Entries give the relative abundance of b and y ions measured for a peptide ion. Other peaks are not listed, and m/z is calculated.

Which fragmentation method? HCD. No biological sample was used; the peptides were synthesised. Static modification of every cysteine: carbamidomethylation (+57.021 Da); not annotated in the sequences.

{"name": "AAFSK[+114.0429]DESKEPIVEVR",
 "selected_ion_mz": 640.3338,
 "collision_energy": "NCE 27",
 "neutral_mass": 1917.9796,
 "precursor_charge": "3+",
 "mz_array": [143.081, 175.119, 274.187, 290.150, 356.721, 377.182, 403.230, 421.243, 485.290, 502.298, 528.806, 604.283, 615.382, 619.320, 650.841, 652.810, 709.352, 712.435, 734.347, 771.910, 815.426, 841.478, 863.389, 888.960, 924.479, 950.421, 969.573, 1056.605, 1078.516, 1185.647, 1207.559, 1300.674],
 "intensity_array": [20, 6, 6, 7, 43, 4, 8, 2, 4, 29, 7, 14, 13, 7, 17, 5, 2, 94, 4, 32, 100, 19, 3, 100, 13, 2, 4, 3, 4, 3, 8, 3],
 "ion": ["b2", "y1", "y2", "b3", "y6^2", "b4", "y3", "y7^2", "y8^2", "y4", "y9^2", "b10^2", "y5", "b5", "y11^2", "b11^2", "b12^2", "y6", "b6", "y12^2", "y13^2", "y7", "b7", "y14^2", "y15^2", "b8", "y8", "y9", "b9", "y10", "b10", "y11"]}

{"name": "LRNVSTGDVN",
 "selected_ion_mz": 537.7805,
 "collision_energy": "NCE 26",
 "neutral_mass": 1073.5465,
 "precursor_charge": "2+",
 "mz_array": [133.061, 232.129, 270.192, 384.235, 422.220, 471.754, 483.304, 505.225, 570.336, 592.257, 671.383, 728.405, 843.432, 942.500],
 "intensity_array": [62, 12, 2, 1, 21, 5, 12, 3, 12, 2, 9, 6, 100, 69],
 "ion": ["y1", "y2", "b2", "b3", "b8^2", "b9^2", "b4", "y5", "b5", "y6", "b6", "b7", "b8", "b9"]}

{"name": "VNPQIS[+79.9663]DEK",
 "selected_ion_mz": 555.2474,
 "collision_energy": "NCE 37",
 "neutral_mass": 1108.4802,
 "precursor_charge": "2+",
 "mz_array": [147.113, 214.119, 276.155, 391.182, 448.692, 896.376],
 "intensity_array": [100, 69, 79, 24, 10, 25],
 "ion": ["y1", "b2", "y2", "y3", "y7^2", "y7"]}